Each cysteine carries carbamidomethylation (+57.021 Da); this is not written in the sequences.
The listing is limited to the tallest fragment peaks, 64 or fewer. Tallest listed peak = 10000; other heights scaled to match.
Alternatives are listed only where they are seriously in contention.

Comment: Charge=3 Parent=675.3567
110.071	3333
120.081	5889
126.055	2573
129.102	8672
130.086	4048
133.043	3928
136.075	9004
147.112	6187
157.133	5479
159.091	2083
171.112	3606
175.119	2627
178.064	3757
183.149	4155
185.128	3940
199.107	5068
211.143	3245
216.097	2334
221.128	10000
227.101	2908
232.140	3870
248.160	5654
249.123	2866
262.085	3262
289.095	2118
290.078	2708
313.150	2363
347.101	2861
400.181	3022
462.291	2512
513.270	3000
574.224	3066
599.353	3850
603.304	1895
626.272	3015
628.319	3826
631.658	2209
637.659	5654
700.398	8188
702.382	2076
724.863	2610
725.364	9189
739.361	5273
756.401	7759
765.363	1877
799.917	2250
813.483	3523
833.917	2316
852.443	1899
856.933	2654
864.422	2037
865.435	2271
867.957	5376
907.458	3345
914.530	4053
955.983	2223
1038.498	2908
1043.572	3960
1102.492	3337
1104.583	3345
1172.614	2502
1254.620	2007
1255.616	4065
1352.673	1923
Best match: IPTNSPELEETLTHTITK
Confidence: firm
Calculated mass: 2023.0474 Da | Mass error: +0.5 ppm | Intensity explained: 42% | Bonds covered: 15 of 17 | Source protein: Kininogen-1 (KNG1, P01042) | Position in protein: 271-288 | Organism: Homo sapiens | Observed mass: 2023.048 Da
Ion assignments:
110.071	3333 imm. H
120.081	5889 unknown
126.055	2573 unknown
129.102	8672 y1-H2O
130.086	4048 y1-NH3
133.043	3928 unknown
136.075	9004 unknown
147.112	6187 y1
157.133	5479 unknown
159.091	2083 unknown
171.112	3606 unknown
175.119	2627 unknown
178.064	3757 unknown
183.149	4155 a2
185.128	3940 unknown
199.107	5068 unknown
211.143	3245 b2
216.097	2334 unknown
221.128	10000 unknown
227.101	2908 unknown
232.140	3870 unknown
248.160	5654 y2
249.123	2866 unknown
262.085	3262 unknown
289.095	2118 unknown
290.078	2708 unknown
313.150	2363 int(PTN)
347.101	2861 unknown
400.181	3022 int(PTNS)
462.291	2512 y4
513.270	3000 b5
574.224	3066 unknown
599.353	3850 y5
603.304	1895 unknown
626.272	3015 unknown
628.319	3826 unknown
631.658	2209 unknown
637.659	5654 y17+++
700.398	8188 y6
702.382	2076 unknown
724.863	2610 unknown
725.364	9189 unknown
739.361	5273 b7
756.401	7759 y13++
765.363	1877 unknown
799.917	2250 y14++
813.483	3523 y7
833.917	2316 unknown
852.443	1899 b8
856.933	2654 y15++
864.422	2037 unknown
865.435	2271 unknown
867.957	5376 unknown
907.458	3345 y16++
914.530	4053 y8
955.983	2223 y17++
1038.498	2908 unknown
1043.572	3960 y9
1102.492	3337 unknown
1104.583	3345 unknown
1172.614	2502 y10
1254.620	2007 unknown
1255.616	4065 unknown
1352.673	1923 unknown

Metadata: The origin of the sample is Homo sapiens. Conditions of this sample: material: urine; clinical group: healthy; extract: protein fraction (ultrafiltration retentate, digested); fraction: fraction 6; method: LC-MS/MS, Q Exactive. Fragment ions were generated by HCD.